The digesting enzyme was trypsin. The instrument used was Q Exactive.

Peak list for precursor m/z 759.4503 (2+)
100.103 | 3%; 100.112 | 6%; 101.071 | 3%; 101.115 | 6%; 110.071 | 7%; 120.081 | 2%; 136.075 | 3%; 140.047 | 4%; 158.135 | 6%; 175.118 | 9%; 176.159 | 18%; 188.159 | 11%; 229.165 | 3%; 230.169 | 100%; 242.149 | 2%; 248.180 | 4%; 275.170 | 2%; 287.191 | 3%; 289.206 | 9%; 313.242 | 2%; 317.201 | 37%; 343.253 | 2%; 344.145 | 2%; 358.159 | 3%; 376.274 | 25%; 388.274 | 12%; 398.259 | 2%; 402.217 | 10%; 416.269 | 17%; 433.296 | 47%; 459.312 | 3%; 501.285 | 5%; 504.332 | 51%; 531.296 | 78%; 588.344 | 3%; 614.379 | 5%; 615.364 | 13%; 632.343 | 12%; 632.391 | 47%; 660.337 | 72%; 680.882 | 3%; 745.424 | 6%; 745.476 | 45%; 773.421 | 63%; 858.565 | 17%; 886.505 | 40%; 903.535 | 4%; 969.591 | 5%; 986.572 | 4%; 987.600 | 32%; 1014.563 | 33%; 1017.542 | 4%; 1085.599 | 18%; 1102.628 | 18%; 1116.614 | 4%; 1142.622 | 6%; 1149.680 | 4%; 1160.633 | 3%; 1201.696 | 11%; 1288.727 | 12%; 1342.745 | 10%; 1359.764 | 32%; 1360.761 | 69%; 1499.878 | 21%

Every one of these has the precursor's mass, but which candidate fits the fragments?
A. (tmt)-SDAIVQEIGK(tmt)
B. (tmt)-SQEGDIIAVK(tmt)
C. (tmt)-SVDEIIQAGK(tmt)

C - (tmt)-SVDEIIQAGK(tmt). Count of matched b and y ions: 6 for A, 4 for B and 18 for C.

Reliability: high
Labelled peaks: 376.274 y1; 433.296 y2; 504.332 y3; 632.391 y4; 745.476 y5; 858.565 y6; 987.600 y7; 1102.628 y8; 1201.696 y9; 317.201 b1; 416.269 b2; 531.296 b3; 660.337 b4; 773.421 b5; 886.505 b6; 1014.563 b7; 1085.599 b8; 1142.622 b9; 614.379 y4-H2O; 615.364 y4-NH3; 969.591 y7-H2O; 398.259 b2-H2O; 289.206 a1; 388.274 a2; 632.343 a4; 745.424 a5; 986.572 a7; 242.149 int. IQ; 344.145 int. VDE; 358.159 int. DEI; 101.071 immonium Q; 230.169 cleaved tag